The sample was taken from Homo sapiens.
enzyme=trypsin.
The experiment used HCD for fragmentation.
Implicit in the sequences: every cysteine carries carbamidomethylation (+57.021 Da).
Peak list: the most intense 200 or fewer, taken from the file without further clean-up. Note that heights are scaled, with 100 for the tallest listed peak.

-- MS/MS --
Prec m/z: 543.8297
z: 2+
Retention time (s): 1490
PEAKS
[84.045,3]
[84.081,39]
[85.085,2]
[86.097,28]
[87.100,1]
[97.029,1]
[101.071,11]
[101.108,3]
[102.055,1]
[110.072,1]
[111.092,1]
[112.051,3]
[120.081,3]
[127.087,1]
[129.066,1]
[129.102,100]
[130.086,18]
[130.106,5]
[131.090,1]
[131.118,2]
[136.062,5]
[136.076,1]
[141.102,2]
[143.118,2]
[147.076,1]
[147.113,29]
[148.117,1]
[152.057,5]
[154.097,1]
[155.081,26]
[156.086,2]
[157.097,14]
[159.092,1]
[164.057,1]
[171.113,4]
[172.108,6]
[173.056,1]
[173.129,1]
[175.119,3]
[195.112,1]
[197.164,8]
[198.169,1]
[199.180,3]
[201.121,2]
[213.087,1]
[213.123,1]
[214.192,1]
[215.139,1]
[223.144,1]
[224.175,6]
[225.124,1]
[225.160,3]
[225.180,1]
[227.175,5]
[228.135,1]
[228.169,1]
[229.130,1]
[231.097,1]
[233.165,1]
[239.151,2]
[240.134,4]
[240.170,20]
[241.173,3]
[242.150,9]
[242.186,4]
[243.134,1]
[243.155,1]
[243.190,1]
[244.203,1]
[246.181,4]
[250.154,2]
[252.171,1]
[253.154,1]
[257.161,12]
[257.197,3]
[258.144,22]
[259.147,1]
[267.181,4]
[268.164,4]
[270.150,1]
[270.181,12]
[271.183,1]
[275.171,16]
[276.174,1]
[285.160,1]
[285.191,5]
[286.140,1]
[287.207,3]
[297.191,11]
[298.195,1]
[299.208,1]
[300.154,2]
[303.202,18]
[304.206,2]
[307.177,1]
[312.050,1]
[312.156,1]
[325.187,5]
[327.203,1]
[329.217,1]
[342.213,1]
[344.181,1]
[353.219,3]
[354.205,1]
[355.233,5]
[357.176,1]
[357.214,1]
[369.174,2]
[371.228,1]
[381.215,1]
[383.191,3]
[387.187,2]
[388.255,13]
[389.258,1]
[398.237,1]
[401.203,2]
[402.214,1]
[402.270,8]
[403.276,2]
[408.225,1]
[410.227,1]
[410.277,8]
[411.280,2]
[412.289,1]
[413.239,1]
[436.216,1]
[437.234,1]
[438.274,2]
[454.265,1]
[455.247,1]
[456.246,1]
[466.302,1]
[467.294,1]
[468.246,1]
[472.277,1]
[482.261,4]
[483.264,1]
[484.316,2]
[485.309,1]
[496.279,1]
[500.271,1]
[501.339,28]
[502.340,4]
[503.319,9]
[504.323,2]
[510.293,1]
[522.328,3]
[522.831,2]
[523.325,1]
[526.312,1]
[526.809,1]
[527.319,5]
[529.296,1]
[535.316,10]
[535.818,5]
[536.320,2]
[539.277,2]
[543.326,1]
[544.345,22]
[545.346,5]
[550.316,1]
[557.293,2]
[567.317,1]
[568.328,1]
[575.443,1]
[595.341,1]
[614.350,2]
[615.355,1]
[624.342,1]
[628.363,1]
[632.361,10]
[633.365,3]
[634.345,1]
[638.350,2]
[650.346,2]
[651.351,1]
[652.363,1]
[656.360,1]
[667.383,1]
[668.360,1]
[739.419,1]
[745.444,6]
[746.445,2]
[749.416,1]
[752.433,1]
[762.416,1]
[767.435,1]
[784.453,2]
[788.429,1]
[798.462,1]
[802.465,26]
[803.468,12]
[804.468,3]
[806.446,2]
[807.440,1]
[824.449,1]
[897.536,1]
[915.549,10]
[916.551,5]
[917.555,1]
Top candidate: [Carbamyl]-KIGLETVGVK (very strong)
PTMs: carbamylation on the N-terminus | Bond coverage: 9 of 9 | Protein match: Thioredoxin reductase 1, cytoplasmic (TXNRD1, Q16881) | Location: 449-458 | Neutral mass: 1085.645 Da
Ion assignments:
84.045 → imm. E-H2O
84.081 → imm. K-NH3
85.085 → imm. K-NH3 M+1
86.097 → imm. L/I
87.100 → imm. L/I M+1
101.108 → imm. K
102.055 → imm. E
129.102 → y1-H2O
130.086 → y1-NH3
130.106 → y1-H2O M+1
131.090 → y1-NH3 M+1
147.113 → y1
148.117 → y1 M+1
172.108 → b1
228.169 → y2-H2O
240.134 → int(TVG-H2O)
246.181 → y2
257.197 → a2
258.144 → int(TVG)
259.147 → int(TVG) M+1
267.181 → b2-H2O
268.164 → b2-NH3
285.191 → b2
300.154 → int(GLE)
303.202 → y3
304.206 → y3 M+1
325.187 → b3-NH3
342.213 → b3
344.181 → int(LET)
357.214 → int(TVGV)
387.187 → int(ETVG)
401.203 → int(GLET)
402.270 → y4
403.276 → y4 M+1
413.239 → int(IGLE)
438.274 → b4-NH3
485.309 → y5-H2O
503.319 → y5
504.323 → y5 M+1
535.316 → precursor-NH3 2+
535.818 → precursor-NH3 2+ M+1
536.320 → precursor-NH3 2+ M+2
567.317 → b5-NH3
614.350 → y6-H2O
615.355 → y6-H2O M+1
632.361 → y6
633.365 → y6 M+1
667.383 → b6-H2O
668.360 → b6-NH3
745.444 → y7
746.445 → y7 M+1
767.435 → b7-NH3
784.453 → b7
802.465 → y8
803.468 → y8 M+1
804.468 → y8 M+2
824.449 → b8-NH3
897.536 → y9-H2O
915.549 → y9
916.551 → y9 M+1
917.555 → y9 M+2